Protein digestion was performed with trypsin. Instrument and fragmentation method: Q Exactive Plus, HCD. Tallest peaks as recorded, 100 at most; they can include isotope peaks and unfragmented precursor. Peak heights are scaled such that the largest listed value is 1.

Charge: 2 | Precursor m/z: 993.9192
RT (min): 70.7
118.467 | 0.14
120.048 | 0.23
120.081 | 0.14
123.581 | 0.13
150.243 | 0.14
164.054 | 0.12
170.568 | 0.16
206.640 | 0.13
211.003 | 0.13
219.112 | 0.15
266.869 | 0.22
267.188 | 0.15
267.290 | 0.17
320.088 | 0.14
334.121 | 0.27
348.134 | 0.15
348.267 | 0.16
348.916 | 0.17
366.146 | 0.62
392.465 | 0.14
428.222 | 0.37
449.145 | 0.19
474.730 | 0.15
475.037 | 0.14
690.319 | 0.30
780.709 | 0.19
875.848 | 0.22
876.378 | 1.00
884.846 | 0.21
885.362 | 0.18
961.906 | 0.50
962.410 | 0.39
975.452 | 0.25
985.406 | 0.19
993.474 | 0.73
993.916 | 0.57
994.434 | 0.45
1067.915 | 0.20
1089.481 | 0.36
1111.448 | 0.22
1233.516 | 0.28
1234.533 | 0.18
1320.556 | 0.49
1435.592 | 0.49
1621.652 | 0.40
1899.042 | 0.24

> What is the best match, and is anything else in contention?
AFM(ox)WDSGSNVGEFDGHSK
Confidence: high, 99%

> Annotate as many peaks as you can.
imm. F 120.081; b2 219.112; int. M(ox)W 334.121; b3-H2O 348.134; b3 366.146; y4 428.222; int. M(ox)WD 449.145; y6 690.319; y16-H2O++ 875.848; y8 876.378; y16++ 884.846; y9 975.452; precursor-NH3++ 985.406; precursor++ 993.916; y10 1089.481; b10 1111.448; b12-CH4SO 1233.516; y13 1320.556; y14 1435.592

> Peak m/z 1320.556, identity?
m/z 1320.556, ion y13, the last 13 residues (SGSNVGEFDGHSK), charge 1+.

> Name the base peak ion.
m/z: 876.378 | Ion: y8 | Description: the last 8 residues (GEFDGHSK), charge 1+

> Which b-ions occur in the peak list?
b2, b3 and b10.